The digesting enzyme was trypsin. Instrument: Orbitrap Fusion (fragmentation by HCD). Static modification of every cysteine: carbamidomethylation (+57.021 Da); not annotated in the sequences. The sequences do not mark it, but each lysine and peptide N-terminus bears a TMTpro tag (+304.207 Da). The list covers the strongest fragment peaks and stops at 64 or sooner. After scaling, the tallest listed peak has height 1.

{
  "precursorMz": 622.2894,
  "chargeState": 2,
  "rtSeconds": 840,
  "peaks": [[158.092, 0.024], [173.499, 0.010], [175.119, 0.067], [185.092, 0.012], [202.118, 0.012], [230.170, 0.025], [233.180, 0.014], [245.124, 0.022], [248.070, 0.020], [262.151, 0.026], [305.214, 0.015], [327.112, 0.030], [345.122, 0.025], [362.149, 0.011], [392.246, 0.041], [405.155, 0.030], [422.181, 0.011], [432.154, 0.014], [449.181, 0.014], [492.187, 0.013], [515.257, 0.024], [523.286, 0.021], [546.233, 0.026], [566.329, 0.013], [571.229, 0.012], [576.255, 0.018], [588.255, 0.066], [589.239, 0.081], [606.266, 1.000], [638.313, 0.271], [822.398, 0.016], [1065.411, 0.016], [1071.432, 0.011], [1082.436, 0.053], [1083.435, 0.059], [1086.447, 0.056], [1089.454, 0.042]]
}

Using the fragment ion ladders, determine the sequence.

A precursor at m/z 622.2894 with charge 2+ means a neutral mass of 1242.564 Da.

Starting from water plus a proton (19.018), the y series reads from the C-terminus:
y1 175.119: +156.101 = R
y2 262.151: +87.032 = S
y3 422.181: +160.030 = C(+57.02)
y5 606.266: +184.085 = tentatively P + S, order unknown
From the end of the y ladder to the whole peptide (MH+): 637.31 = tentatively M(+15.99) + W, after taking off the terminal +304.21, order unknown

b ladder, read from the N-terminal end, beginning with a proton (1.007):
b1 392.246: +391.239 = S with the terminal +304.21
b2 523.286: +131.040 = M
b3 638.313: +115.027 = D
b5 822.398: +184.085 = tentatively P + S, order unknown
Gap between the last b ion and the whole peptide (MH+, less water): 403.16 = an unresolved gap

Putting the steps together: SMD<gap 184.085>CSR. This is not a full sequence.

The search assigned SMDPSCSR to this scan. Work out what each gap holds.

184.085 = PS (calculated 184.085)
Its calculated mass is 1242.566 Da, and the precursor gives 1242.564.

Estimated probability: 0.99
Fragment assignments: 158.092 (y1-NH3); 175.119 (y1); 185.092 (int(PS)); 245.124 (y2-NH3); 248.070 (int(SC)); 262.151 (y2); 305.214 (intact tag); 327.112 (int(PSC-H2O)); 345.122 (int(PSC)); 392.246 (b1); 405.155 (y3-NH3); 422.181 (y3); 432.154 (int(PSCS)); 492.187 (y4-NH3); 523.286 (b2); 588.255 (y5-H2O); 589.239 (y5-NH3); 606.266 (y5); 638.313 (b3); 822.398 (b5)